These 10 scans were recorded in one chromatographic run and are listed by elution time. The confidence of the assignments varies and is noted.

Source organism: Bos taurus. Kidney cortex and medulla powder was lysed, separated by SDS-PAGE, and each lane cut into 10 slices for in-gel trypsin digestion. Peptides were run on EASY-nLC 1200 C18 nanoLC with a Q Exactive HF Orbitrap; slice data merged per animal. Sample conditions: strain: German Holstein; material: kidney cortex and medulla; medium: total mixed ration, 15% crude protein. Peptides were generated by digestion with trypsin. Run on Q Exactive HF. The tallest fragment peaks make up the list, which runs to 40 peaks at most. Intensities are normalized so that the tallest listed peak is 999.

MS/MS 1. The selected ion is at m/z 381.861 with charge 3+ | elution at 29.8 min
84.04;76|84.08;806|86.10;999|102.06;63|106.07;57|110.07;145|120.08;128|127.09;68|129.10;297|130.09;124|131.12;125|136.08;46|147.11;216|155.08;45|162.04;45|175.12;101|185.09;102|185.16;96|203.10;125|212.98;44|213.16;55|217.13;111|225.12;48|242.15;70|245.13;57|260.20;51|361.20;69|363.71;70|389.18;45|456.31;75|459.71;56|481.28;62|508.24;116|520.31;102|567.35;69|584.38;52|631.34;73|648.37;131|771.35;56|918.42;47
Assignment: KPFEQH(+15.99)WR
Probability: 0.35
Other contenders: KPFEQHW(+15.99)R 0.05
The site of the modification is ambiguous.
Observed mass: 1142.561 Da
Peak labels, assuming the first:
84.08 K-NH3 immonium
110.07 H immonium
120.08 F immonium
508.24 y_7++
175.12 y_1
84.04 E-H2O immonium
361.20 y_2
102.06 E immonium
459.71 y_6++
771.35 y_5
918.42 y_6

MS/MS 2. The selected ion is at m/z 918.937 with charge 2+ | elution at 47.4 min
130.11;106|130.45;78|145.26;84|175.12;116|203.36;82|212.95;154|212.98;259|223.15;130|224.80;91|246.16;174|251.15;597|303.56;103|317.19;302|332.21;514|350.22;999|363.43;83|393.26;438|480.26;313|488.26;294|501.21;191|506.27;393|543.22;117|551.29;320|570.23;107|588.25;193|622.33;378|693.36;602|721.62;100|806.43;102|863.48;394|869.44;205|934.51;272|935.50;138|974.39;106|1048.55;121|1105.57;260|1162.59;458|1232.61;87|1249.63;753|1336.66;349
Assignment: HLVC(+47.98)SSGGNAGIAAAYAAR
Probability: 0.90
Other contenders: none
Observed mass: 1835.859 Da; Residues whose order the peaks leave open: H1-L2, G11-I12
Peak labels:
350.22 b_3
1249.63 y_14
693.36 y_7
251.15 b_2
332.21 b_3-H2O
1162.59 y_13
863.48 y_9
622.33 y_6
1336.66 y_15
551.29 y_5
480.26 y_4
317.19 y_3
934.51 y_10
1105.57 y_12
588.25 b_5
501.21 b_4
246.16 y_2
223.15 a_2
1048.55 y_11
175.12 y_1
570.23 b_5-H2O
974.39 b_10
1232.61 y_14-NH3

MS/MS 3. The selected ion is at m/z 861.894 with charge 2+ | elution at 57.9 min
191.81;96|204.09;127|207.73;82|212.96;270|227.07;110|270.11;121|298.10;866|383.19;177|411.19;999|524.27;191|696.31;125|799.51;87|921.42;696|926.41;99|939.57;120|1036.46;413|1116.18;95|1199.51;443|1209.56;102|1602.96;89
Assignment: EN(-17.03)ALLYDPQSSSSSNK
Probability: 0.40
Other contenders: none
Observed mass: 1721.773 Da
Peak labels:
411.19 b_4
298.10 b_3
921.42 y_9
1199.51 y_11
1036.46 y_10
524.27 b_5
383.19 a_4
696.31 y_7
270.11 a_3
227.07 b_2

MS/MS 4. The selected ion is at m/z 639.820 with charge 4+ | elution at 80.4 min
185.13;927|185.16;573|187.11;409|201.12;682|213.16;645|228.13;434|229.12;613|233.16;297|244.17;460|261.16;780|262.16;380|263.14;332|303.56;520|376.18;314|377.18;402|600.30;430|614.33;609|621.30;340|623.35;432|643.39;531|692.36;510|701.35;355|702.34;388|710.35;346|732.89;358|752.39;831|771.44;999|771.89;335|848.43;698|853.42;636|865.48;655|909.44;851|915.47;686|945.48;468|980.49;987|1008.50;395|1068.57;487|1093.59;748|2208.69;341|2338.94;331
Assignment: LFPHEVADVQPVLDM(+15.99)FTNQNPK selected as M+1
Probability: 0.85
Other contenders: none
Observed mass: 2555.251 Da (M+1 peak); Residues whose order the peaks leave open: L1-F2, P3-D8, P11-M15, N18-N20, P21-K22
Peak labels:
909.44 b_8
261.16 b_2
848.43 y_7
244.17 y_2
600.30 y_5
1008.50 b_9
701.35 y_6
710.35 y_12++
771.89 b_14-H2O++
233.16 a_2

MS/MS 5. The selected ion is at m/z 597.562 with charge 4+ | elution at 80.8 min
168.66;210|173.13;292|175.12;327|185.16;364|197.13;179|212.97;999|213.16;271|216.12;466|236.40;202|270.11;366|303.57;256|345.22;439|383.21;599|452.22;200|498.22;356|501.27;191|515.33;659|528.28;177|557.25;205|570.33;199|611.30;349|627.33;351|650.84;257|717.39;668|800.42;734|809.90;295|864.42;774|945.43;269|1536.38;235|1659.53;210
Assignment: LVEEGVVSPGDLDLVM(+15.99)SDGLGLR selected as M+1
Probability: 0.90
Other contenders: none
Observed mass: 2386.219 Da (M+1 peak); Residues whose order the peaks leave open: L1-V2, E3-V6, V7-V15, S17-D18, G19-L20, G21-L22
Peak labels:
864.42 y_8
800.42 y_8-CH4SO
717.39 y_7
515.33 y_5
345.22 y_3
270.11 PGD internal
185.16 a_2
498.22 PGDLD internal
627.33 b_6
175.12 y_1
213.16 b_2

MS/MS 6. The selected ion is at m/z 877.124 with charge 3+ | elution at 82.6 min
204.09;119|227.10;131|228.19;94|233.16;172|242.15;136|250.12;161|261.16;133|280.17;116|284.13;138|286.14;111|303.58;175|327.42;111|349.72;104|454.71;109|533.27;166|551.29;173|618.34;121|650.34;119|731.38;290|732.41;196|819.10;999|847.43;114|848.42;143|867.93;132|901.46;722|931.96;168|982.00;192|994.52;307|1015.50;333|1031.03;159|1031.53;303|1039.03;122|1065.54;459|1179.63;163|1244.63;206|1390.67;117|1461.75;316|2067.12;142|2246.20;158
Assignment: SSPPTVVVSGIGSPEGIAFDW(+15.99)INKR
Probability: 0.35
Other contenders: none
Observed mass: 2628.350 Da
Peak labels:
1065.54 y_8
1461.75 y_12
994.52 y_7
1031.53 y_19++ iso1
731.38 y_12++
732.41 y_5
551.29 b_6-H2O
931.96 y_17++
533.27 y_8++
1179.63 y_22++
1031.03 y_19++
242.15 GIA internal
618.34 y_10++
650.34 b_7-H2O
847.43 y_6

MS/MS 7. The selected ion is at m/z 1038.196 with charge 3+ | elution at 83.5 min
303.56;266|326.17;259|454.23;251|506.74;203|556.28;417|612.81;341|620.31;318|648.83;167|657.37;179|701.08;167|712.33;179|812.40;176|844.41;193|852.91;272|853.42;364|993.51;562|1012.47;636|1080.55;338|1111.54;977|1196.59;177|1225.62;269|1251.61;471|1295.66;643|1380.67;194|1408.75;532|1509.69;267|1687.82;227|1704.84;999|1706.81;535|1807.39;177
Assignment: SVHPYEVAEVIALPVEQGNSPYLQW(+31.99)VR
Probability: 0.35
Other contenders: none
Observed mass: 3111.566 Da
Peak labels:
1704.84 y_14
1111.54 b_10
1295.66 b_12
1012.47 b_9
993.51 y_7
1408.75 b_13
1251.61 y_10
556.28 b_10++
853.42 y_14++ iso1
612.81 b_11++
1080.55 y_8
620.31 y_4
852.91 y_14++
326.17 PVE internal
454.23 PVEQ internal
1687.82 y_14-NH3
506.74 b_9++
844.41 y_14-NH3++
812.40 b_7

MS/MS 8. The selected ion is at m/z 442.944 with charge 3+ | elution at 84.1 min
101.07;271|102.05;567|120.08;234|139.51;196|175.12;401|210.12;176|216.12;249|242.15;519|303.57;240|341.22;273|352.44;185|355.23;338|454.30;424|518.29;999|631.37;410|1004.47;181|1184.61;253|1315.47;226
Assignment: IQIVQLLETLR selected as M+1
Probability: 0.99
Other contenders: none
Observed mass: 1325.810 Da (M+1 peak); Residues whose order the peaks leave open: I1-Q2, Q5-L6, E8-L10
Peak labels:
518.29 y_4
102.05 E immonium
242.15 b_2
454.30 b_4
631.37 y_5
175.12 y_1
355.23 b_3
341.22 QIV internal
101.07 Q immonium

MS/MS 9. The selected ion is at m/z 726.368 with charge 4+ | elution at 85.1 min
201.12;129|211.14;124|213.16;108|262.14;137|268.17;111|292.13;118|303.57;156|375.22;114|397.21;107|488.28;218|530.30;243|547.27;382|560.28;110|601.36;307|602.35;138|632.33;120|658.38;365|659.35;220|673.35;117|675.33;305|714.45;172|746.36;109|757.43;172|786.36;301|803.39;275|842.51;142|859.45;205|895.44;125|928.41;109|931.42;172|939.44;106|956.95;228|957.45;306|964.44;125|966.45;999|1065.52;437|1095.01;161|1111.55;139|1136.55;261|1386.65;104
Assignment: IVEFHHN(+0.98)HIGQTPAESDFQLLEIAR
Probability: 0.50
Other contenders: IVEFHHNHIGQ(+0.98)TPAESDFQLLEIAR 0.20; IVEFHHNHIGQTPAESDFQLLEIAR selected as M+1 0.05
Observed mass: 2901.443 Da
Peak labels, assuming the first:
601.36 y_5
957.45 b_17++
488.28 y_4
859.45 y_15++
714.45 y_6
1095.01 b_19++
842.51 y_7
1111.55 b_9-NH3
213.16 b_2
1386.65 y_24-NH3++

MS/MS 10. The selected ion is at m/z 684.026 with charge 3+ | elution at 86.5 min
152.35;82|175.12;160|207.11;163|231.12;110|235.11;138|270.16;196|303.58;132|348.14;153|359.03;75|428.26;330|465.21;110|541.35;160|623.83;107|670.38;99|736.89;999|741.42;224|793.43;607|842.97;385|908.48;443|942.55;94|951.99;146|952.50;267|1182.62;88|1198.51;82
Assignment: FSMVLPEVEAALAEIPGVR + a sodium ion in place of a proton (+21.982 Da) (site open)
Probability: 0.90
Other contenders: none
Observed mass: 2049.056 Da
Peak labels:
736.89 y_14++
793.43 y_15++
908.48 y_17++
842.97 y_16++
428.26 y_4
741.42 y_7
207.11 a_2
175.12 y_1
541.35 y_5
348.14 b_3-H2O
951.99 y_18++
235.11 b_2
465.21 b_4
623.83 y_12++
670.38 y_6